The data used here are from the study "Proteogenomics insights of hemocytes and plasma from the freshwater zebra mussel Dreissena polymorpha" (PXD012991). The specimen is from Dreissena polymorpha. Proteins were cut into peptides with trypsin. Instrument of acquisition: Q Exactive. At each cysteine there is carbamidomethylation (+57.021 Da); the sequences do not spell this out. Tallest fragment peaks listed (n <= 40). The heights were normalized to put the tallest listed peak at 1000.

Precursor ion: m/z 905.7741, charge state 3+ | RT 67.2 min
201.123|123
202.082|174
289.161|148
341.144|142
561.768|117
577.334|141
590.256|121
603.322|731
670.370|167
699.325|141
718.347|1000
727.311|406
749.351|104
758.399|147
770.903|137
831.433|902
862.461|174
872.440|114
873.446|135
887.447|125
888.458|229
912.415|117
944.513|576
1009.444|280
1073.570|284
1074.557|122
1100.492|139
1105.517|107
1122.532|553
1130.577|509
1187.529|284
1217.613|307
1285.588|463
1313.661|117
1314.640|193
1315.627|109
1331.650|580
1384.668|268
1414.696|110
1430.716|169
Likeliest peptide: AEQNFHPANLYVNSGELLDSNINR (prob. 99%)
Modified residues: none
Elemental formula: C117H179N35O40
Monoisotopic mass: 2714.3049 Da
Precursor error: -1.6 ppm
Bonds covered: 13 of 23
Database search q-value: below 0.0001
Protein: Neutral ceramidase (DPMN_035704, A0A9D4RM88)
Protein positions: 158-181
Residues the ladder does not order: A1-F5, P7-N9, G15-E16, S20-I22, N23-R24
Identified fragments: 718.347 is y6, 831.433 is y7, 603.322 is y5, 1331.650 is y12, 944.513 is y8, 1122.532 is b10, 1130.577 is y10, 1285.588 is b11, 727.311 is b6, 1217.613 is y11, 1009.444 is b9, 1384.668 is b12, 202.082 is internal NS, 1430.716 is y13, 289.161 is y2, 590.256 is b5, 561.768 is b10++